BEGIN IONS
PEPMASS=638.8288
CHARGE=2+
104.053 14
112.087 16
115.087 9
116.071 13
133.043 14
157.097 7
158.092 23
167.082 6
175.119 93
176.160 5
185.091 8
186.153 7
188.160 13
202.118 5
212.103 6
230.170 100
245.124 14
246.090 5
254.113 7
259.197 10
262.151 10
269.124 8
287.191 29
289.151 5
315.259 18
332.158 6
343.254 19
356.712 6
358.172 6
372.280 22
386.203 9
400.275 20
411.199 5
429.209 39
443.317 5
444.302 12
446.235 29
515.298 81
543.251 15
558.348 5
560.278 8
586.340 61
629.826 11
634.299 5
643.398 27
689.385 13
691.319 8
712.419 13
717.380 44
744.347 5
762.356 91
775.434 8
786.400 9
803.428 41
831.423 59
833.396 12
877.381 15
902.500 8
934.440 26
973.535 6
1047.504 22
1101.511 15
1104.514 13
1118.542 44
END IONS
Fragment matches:
175.119,y1+
262.151,y2+
446.235,y4+
560.278,y5+
691.319,y6+
762.356,y7+
877.381,y8+
287.191,b1+
400.275,b2+
515.298,b3+
586.340,b4+
717.380,b5+
831.423,b6+
158.092,y1-NH3+
245.124,y2-NH3+
332.158,y3-NH3+
429.209,y4-NH3+
543.251,y5-NH3+
744.347,y7-H2O+
259.197,a1+
372.280,a2+
558.348,a4+
689.385,a5+
803.428,a6+
629.826,precursor-H2O++
157.097,int(PS-CO)
167.082,int(PS-H2O)
185.091,int(PS)
212.103,int(NP)
246.090,int(MN)
104.053,M immonium
112.087,R-NH3 immonium
230.170,intact tag
Suggested sequence: [TMT6plex]-GIDAMNPSSR
Estimated probability: 99%
Elemental formula: C49[13C]4H90N15[15N]O18S | Bonds covered: 8 of 9 | Observed mass: 1275.643 Da | Cleavage: one end was not made by the enzyme

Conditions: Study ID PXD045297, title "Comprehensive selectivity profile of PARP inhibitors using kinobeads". The sample derives from Homo sapiens. Digested with trypsin.